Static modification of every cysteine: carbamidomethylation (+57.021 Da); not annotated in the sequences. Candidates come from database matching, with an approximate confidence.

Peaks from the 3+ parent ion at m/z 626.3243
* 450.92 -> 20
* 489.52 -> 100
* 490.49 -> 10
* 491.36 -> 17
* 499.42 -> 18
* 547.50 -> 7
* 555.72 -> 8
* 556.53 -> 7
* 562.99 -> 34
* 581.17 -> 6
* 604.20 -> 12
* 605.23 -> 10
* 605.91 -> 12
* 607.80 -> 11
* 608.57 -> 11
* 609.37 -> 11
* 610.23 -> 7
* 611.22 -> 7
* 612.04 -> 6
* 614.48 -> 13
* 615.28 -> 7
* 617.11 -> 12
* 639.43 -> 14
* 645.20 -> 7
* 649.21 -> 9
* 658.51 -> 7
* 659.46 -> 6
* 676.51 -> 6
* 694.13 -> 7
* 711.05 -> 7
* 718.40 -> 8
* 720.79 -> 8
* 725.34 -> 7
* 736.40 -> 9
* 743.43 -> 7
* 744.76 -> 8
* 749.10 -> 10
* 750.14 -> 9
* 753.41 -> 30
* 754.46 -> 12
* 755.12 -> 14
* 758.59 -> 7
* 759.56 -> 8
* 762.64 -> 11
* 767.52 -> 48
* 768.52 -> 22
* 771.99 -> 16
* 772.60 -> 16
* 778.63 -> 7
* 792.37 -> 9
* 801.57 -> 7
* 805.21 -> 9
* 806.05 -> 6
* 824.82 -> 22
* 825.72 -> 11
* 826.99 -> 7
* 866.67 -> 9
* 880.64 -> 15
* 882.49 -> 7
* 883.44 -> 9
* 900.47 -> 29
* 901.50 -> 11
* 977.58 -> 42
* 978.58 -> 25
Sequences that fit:
  YSQFINFPIYIWASK (99%)
PTMs: none; Chemical formula: C94H129N19O22; Precursor error: -2.6 ppm; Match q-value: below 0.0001; Stretches of unproven order: Y1-F4, Y10-I11, W12-K15
Fragment ions: 491.36 [y4] | 767.52 [y6] | 880.64 [y7] | 977.58 [y8] | 489.52 [y8(2+)] | 562.99 [y9(2+)] | 676.51 [y11(2+)] | 639.43 [b5] | 753.41 [b6] | 900.47 [b7] | 450.92 [b7(2+)] | 499.42 [b8(2+)] | 736.40 [b6-NH3] | 882.49 [b7-H2O] | 754.46 [b6+i] | 768.52 [y6+i] | 901.50 [b7+i] | 978.58 [y8+i]

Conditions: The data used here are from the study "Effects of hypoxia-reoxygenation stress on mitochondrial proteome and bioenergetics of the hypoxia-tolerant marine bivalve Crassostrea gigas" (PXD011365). Species sampled: Magallana gigas. The sample: material: gill mitochondria; extract: phosphoprotein-enriched mitochondrial proteins. Digestion protease: trypsin. MS2 resolution: low (0.5 m/z tolerance).